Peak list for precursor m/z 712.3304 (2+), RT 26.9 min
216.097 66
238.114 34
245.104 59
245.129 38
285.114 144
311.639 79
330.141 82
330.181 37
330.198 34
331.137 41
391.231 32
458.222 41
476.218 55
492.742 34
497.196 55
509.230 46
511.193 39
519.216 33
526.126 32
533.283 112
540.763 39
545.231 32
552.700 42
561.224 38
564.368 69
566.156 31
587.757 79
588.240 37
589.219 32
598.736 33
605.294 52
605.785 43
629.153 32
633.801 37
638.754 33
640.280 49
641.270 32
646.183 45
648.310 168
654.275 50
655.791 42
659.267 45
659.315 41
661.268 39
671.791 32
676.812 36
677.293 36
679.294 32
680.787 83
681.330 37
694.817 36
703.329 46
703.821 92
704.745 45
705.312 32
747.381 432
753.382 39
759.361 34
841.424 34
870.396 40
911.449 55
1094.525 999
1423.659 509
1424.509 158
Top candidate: ASGNPSYVDGFGPR
ID confidence: 85%
Error: -4.6 ppm
Matched intensity: 52%
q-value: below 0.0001
Protein match: Acetylornithine aminotransferase 2 (argD2, Q9A652)
Organism: Caulobacter vibrioides
Measured neutral mass: 1422.646 Da
Termini: one end was not made by the enzyme
Peak identities: 1094.525 [y10]; 1423.659 [precursor]; 747.381 [y7]; 648.310 [y6]; 533.283 [y5]; 703.821 [precursor-NH3^2+]; 330.141 [b4]; 216.097 [b3]; 497.196 [b6-NH3]; 703.329 [precursor-H2O^2+]; 676.812 [y13^2+]; 677.293 [b7]

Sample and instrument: The sample was prepared from Caulobacter vibrioides NA1000. Conditions of this sample: strain: NA1000; medium: PYE. The protease used was trypsin. These spectra were measured on timsTOF Pro.